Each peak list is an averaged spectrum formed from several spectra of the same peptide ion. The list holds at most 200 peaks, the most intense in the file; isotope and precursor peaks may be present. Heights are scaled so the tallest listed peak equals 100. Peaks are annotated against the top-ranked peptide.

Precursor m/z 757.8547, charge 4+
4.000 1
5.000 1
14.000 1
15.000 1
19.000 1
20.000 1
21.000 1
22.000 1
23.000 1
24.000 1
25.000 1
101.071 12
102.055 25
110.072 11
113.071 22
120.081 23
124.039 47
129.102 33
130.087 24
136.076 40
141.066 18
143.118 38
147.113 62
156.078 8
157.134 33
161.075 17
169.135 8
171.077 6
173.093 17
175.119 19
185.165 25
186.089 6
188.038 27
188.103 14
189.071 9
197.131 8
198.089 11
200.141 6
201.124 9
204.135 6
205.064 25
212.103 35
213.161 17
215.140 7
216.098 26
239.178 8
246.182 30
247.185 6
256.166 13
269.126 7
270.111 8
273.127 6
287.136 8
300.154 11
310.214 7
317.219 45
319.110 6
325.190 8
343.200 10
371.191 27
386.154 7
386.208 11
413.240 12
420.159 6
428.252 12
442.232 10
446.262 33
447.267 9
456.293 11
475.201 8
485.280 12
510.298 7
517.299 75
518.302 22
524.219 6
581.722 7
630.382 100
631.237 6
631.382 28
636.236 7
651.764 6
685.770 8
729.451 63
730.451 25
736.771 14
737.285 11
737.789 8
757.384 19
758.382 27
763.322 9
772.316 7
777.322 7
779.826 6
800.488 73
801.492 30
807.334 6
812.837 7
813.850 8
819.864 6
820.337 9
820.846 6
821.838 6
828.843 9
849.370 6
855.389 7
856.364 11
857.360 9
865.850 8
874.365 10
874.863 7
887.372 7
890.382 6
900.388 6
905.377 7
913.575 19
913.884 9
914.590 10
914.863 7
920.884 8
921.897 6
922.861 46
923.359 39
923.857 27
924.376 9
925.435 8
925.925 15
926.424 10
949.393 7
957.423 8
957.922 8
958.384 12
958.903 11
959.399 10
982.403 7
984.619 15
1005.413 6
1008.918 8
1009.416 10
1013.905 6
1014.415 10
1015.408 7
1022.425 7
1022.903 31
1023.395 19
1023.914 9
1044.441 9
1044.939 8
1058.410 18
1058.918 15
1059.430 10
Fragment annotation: 147.11: y1, 246.18: y2, 317.22: y3, 446.26: y4, 517.30: y5, 630.38: y6, 729.45: y7, 800.49: y8, 913.58: y9, 984.62: y10, 129.10: y1-H2O, 130.09: y1-NH3, 428.25: y4-H2O, 198.09: b2-CH4SO, 256.17: ALA internal, 300.15: EAV internal, 325.19: PNL internal, 371.19: AEAV internal, 413.24: VIAE internal, 102.06: Imm-E, 136.08: Imm-Y, 247.19: y2 13C, 447.27: y4 13C, 518.30: y5 13C, 631.38: y6 13C, 730.45: y7 13C, 801.49: y8 13C, 914.59: y9 13C
Call: M[Oxidation]NT[Phospho]AVGDEGGYAPNLGSNAEALAVIAEAVK
Estimated confidence: weak, 45%
Alternative assignments: M[Oxidation]NTAVGDEGGY[Phospho]APNLGSNAEALAVIAEAVK [weak, 40%]
Same sequence; the site is what is uncertain.
Protein match: Enolase (eno, P0A6P9); Residues: 202-231; Organism: Escherichia coli

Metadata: The sample is from Escherichia coli. Fragmented by HCD.